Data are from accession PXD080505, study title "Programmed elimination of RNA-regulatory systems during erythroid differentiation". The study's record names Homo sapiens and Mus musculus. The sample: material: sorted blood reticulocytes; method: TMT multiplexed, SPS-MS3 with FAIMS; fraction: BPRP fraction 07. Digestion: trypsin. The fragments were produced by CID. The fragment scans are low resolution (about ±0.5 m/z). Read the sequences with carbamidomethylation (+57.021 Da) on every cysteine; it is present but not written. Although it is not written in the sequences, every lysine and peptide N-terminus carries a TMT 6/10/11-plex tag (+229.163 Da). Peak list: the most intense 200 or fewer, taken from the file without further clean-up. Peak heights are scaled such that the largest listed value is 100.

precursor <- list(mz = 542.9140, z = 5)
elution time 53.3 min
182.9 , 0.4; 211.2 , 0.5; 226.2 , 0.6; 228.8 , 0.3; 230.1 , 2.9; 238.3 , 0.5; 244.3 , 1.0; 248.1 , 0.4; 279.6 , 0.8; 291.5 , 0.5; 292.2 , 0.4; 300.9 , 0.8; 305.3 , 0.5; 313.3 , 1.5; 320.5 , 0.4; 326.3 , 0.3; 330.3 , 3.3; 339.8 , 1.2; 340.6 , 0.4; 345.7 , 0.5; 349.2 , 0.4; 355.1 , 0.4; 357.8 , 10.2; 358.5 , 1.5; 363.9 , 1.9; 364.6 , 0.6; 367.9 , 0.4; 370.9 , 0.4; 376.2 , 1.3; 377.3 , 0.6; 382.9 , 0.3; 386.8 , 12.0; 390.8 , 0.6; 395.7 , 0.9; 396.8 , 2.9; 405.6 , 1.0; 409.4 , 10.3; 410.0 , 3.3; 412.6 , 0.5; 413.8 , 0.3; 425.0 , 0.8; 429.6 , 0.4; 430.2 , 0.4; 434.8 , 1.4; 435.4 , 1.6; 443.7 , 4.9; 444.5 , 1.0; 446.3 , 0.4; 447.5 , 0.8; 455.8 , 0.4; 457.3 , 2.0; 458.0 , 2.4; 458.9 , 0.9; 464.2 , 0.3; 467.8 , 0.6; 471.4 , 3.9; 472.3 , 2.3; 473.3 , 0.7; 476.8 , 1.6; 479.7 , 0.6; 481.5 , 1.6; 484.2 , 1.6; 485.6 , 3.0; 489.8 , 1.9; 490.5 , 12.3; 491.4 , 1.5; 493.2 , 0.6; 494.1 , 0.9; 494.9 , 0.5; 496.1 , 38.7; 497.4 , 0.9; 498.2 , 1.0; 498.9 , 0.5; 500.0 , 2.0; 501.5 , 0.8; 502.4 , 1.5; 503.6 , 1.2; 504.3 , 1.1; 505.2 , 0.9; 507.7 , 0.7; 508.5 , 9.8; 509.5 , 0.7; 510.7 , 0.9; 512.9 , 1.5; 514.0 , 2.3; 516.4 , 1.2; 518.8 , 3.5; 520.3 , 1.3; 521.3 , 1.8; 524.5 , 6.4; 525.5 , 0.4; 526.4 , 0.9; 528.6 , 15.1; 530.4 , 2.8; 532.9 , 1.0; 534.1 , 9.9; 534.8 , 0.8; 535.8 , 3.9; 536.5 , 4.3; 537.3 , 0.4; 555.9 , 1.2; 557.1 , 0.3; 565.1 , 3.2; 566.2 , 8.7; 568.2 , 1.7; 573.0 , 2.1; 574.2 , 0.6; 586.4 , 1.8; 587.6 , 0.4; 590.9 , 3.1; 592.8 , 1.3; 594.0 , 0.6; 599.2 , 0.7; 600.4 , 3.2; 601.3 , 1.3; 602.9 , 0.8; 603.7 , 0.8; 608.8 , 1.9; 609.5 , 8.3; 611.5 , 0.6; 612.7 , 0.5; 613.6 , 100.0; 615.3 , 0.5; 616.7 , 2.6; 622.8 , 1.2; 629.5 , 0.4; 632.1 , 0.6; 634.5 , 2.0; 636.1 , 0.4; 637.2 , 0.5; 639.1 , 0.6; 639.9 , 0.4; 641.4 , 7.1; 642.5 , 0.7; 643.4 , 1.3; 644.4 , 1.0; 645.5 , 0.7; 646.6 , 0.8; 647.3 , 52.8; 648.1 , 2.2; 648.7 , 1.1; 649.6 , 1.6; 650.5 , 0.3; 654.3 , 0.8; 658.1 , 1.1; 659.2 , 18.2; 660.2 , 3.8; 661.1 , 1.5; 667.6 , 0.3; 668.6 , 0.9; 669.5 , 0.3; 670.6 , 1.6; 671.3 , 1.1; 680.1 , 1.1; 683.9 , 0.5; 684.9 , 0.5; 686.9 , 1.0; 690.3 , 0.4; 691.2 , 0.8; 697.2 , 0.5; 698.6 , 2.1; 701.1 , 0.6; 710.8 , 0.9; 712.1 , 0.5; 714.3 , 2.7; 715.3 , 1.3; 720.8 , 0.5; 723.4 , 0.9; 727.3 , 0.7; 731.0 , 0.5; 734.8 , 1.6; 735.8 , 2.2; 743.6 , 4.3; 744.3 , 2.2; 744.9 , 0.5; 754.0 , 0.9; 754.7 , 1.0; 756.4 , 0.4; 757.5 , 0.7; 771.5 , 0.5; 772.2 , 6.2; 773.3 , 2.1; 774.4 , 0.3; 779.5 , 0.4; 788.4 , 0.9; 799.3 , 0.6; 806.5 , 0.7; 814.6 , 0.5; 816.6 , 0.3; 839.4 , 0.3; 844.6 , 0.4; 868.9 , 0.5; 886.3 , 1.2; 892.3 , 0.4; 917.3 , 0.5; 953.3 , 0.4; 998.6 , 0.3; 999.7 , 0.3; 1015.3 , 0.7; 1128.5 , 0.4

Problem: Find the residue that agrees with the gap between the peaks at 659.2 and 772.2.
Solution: A gap of 113.0 fits leucine or isoleucine (L/I), residue mass 113.1.

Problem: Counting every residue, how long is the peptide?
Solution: 20 amino acid residues.

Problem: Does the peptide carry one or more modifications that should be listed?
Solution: Nope.

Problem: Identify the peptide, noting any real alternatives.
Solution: AENDLNELKPLVHSPHAIVR
Certainty: 95%

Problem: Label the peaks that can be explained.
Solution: 613.6 (y11^2+), 409.4 (y11^3+), 528.6 (y12^3+), 566.2 (y13^3+), 647.3 (y15^3+), 659.2 (b4), 772.2 (b5), 386.8 (b5^2+), 508.5 (y9^2+ or b7^2+), 660.2 (b4 13C), 773.3 (b5 13C)

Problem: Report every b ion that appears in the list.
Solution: b4 and b5.

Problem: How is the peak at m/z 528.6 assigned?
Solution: For m/z 528.6, the assignment is y12^3+: the last 12 residues (KPLVHSPHAIVR), charge 3+.